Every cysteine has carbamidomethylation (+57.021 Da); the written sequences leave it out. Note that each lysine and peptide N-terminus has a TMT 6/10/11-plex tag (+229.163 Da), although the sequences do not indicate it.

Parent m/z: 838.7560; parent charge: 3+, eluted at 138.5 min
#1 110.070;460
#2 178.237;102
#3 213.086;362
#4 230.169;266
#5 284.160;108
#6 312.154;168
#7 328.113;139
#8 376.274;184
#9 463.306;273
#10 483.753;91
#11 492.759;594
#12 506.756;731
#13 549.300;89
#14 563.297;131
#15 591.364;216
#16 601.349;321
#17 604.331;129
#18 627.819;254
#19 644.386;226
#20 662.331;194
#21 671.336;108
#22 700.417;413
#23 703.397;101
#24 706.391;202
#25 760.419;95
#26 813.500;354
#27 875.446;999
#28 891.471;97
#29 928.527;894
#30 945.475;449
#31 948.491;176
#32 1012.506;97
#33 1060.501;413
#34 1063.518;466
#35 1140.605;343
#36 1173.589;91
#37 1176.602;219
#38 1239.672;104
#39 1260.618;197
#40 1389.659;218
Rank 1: TICVGDHIESIN[Deamidated]GEDIIGWR (very high)
Mass error: +1.5 ppm | Share of listed intensity explained: 47% | Protein match: PDZ domain-containing protein (GIPC2, A0ABI7XIZ9) | Precursor neutral mass: 2513.246 Da | Order not fixed by the main ion series: T1-C3, G13-D15, I16-R20
Assignments:
#1 110.070;460 (immonium H)
#2 178.237;102 (unknown)
#3 213.086;362 (unknown)
#4 230.169;266 (tag ion)
#5 284.160;108 (unknown)
#6 312.154;168 (unknown)
#7 328.113;139 (unknown)
#8 376.274;184 (unknown)
#9 463.306;273 (unknown)
#10 483.753;91 (unknown)
#11 492.759;594 (unknown)
#12 506.756;731 (b7(2+))
#13 549.300;89 (unknown)
#14 563.297;131 (b8(2+))
#15 591.364;216 (unknown)
#16 601.349;321 (unknown)
#17 604.331;129 (b3)
#18 627.819;254 (b9(2+))
#19 644.386;226 (y5)
#20 662.331;194 (b10-18(2+))
#21 671.336;108 (b10(2+))
#22 700.417;413 (unknown)
#23 703.397;101 (b4)
#24 706.391;202 (unknown)
#25 760.419;95 (b5)
#26 813.500;354 (unknown)
#27 875.446;999 (b6)
#28 891.471;97 (unknown)
#29 928.527;894 (unknown)
#30 945.475;449 (y8)
#31 948.491;176 (unknown)
#32 1012.506;97 (b7)
#33 1060.501;413 (y9)
#34 1063.518;466 (unknown)
#35 1140.605;343 (unknown)
#36 1173.589;91 (y10)
#37 1176.602;219 (unknown)
#38 1239.672;104 (unknown)
#39 1260.618;197 (y11)
#40 1389.659;218 (y12)

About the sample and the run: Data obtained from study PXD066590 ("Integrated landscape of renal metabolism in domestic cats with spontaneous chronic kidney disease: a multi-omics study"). The biological source of the sample is Felis catus. Sample details: material: kidney cortex. Protein digestion was performed with trypsin. Data acquired on Orbitrap Fusion Lumos.